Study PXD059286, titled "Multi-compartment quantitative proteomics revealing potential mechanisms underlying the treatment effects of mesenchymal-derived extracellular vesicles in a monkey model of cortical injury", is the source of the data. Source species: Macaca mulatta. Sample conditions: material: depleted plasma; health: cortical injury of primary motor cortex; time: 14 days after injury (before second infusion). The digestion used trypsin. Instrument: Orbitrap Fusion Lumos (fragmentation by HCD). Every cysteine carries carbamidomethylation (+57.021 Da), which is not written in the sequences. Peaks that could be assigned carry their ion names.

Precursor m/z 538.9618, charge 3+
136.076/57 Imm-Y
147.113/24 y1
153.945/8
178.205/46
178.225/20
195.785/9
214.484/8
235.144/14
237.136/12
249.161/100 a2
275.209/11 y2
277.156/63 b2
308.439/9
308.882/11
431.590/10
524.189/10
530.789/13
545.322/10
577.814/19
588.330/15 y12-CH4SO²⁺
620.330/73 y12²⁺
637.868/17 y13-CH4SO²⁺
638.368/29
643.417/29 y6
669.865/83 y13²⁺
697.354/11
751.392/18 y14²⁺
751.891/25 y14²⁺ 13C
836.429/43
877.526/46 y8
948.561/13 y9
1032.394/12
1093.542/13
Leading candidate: IYVSGM[+15.9949]APHPSLAKK
P(correct): 99%
Other possibilities: n/a
Modifications: oxidation on M6 | Calculated mass: 1613.8599 Da | Error: +2.2 ppm | Share of listed intensity explained: 65% | Backbone bonds with an ion: 8 of 14 | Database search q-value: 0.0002 | Precursor neutral mass: 1613.864 Da | Order not fixed by the main ion series: S4-M6, P8-H9, P10-A13